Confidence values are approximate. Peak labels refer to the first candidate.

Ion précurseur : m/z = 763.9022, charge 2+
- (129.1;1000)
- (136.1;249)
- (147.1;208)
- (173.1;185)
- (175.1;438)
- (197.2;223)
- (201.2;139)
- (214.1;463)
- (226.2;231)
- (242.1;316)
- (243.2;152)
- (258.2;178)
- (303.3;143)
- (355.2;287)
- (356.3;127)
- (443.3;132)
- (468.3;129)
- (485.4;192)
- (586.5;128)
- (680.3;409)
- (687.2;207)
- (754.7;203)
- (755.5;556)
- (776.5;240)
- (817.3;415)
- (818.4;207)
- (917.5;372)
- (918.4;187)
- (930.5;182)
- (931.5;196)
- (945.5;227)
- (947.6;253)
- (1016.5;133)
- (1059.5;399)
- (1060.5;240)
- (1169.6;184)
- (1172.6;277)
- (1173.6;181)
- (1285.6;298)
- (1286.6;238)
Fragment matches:
m/z 175.1: y1
m/z 214.1: a2
m/z 242.1: b2
m/z 355.2: b3
m/z 468.3: b4
m/z 680.3: y6
m/z 754.7: prec-H2O++
m/z 817.3: y7
m/z 818.4: y7 isotope
m/z 930.5: y8
m/z 1059.5: y9
m/z 1060.5: y9 isotope
m/z 1172.6: y10
m/z 1173.6: y10 isotope
m/z 1285.6: y11
m/z 1286.6: y11 isotope
Call: QILIELHGMTSER, probability 99%
Modified residues: none | Chemical formula: C65H111N19O21S | Mass error: -1.6 ppm | Matched intensity: 45% | Bonds covered: 7 of 12 | Protein match: Integrator complex subunit 8 (INTS8, Q75QN2) | Observed mass: 1525.790 Da | Stretches of unproven order: Q1-I2, G8-E12

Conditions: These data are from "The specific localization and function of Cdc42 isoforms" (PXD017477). Organism: Homo sapiens. Recorded for this sample: strain: HEK; material: cell lysate; extract: GFP-Trap immunoprecipitation, on-bead trypsin/LysC digest; time: 2 days after transfection. The protease used was trypsin. Fragmentation: HCD; instrument: Orbitrap Fusion. MS2 resolution: low (0.5 m/z tolerance).